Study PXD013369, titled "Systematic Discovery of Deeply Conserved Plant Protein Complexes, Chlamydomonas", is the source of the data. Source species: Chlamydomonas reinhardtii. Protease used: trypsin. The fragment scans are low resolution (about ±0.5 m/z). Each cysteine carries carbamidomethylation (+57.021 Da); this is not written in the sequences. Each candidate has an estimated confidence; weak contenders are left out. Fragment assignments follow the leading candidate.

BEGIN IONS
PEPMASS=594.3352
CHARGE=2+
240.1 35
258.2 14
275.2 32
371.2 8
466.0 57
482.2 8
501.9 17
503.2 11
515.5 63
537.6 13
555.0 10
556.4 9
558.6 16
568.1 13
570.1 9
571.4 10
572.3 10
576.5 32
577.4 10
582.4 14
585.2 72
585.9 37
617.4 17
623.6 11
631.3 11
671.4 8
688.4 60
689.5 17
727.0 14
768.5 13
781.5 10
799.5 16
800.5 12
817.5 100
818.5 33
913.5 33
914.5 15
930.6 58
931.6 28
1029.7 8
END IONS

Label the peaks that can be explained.
m/z 275.2: y2
m/z 617.4: y5
m/z 688.4: y6
m/z 817.5: y7
m/z 930.6: y8
m/z 466.0: y8^2
m/z 1029.7: y9
m/z 515.5: y9^2
m/z 258.2: b3
m/z 371.2: b4
m/z 571.4: b6
m/z 913.5: b9
m/z 671.4: y6-NH3
m/z 799.5: y7-H2O
m/z 240.1: b3-H2O
m/z 781.5: b8-NH3
m/z 585.2: p-H2O^2
m/z 689.5: y6 M+1
m/z 818.5: y7 M+1
m/z 914.5: b9 M+1
m/z 931.6: y8 M+1

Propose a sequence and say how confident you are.
GTVIEANLDKK
Posterior probability: 99%

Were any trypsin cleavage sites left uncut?
No cut occurred after K10, so the count is 1.

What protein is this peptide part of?
Translation initiation factor IF-2, chloroplastic (CHLRE_07g341850v5, A0A2K3DKN2), residues 621 to 631.

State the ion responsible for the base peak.
The peak at m/z 817.5 is y7: the last 7 residues (EANLDKK), charge 1+.

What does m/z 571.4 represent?
Peak at m/z 571.4, assigned b6: the first 6 residues (GTVIEA), charge 1+.